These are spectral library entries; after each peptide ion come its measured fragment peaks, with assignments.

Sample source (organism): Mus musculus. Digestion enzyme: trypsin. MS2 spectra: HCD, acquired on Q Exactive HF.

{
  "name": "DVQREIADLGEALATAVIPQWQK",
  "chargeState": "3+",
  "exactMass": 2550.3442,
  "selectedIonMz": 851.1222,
  "mz": [102.06, 185.13, 187.07, 226.12, 258.11, 268.17, 272.16, 300.16, 301.31, 339.20, 412.20, 461.25, 464.23, 486.22, 520.77, 540.26, 549.28, 557.26, 599.80, 613.80, 640.32, 649.32, 686.36, 705.86, 741.39, 782.90, 799.44, 812.42, 818.42, 898.51, 927.45, 969.55, 1040.54, 1070.60, 1097.56, 1123.62, 1141.63, 1226.60, 1297.64, 1410.72],
  "rel_int": [5, 4, 10, 13, 9, 5, 4, 5, 4, 5, 7, 15, 5, 5, 10, 8, 14, 4, 6, 30, 5, 31, 100, 10, 16, 6, 22, 11, 5, 23, 20, 15, 19, 17, 8, 4, 12, 13, 27, 6],
  "ion": ["immonium E", "IA internal", "AD internal", "PQ internal", "GEA internal", "", "TAV internal", "IAD internal", "", "IPQ internal", "PQW internal", "y3", "b8 2+", "", "b9 2+", "PQWQ internal", "b10 2+", "", "", "b11 2+", "b12-H2O 2+", "b12 2+", "y5", "b13 2+", "b6", "b15-H2O 2+", "y6", "b7", "b16-H2O 2+", "y7", "b8", "y8", "b9", "y9", "b10", "y10-H2O", "y10", "b11", "b12", "b13"]
}
Confidence in the match: 0.99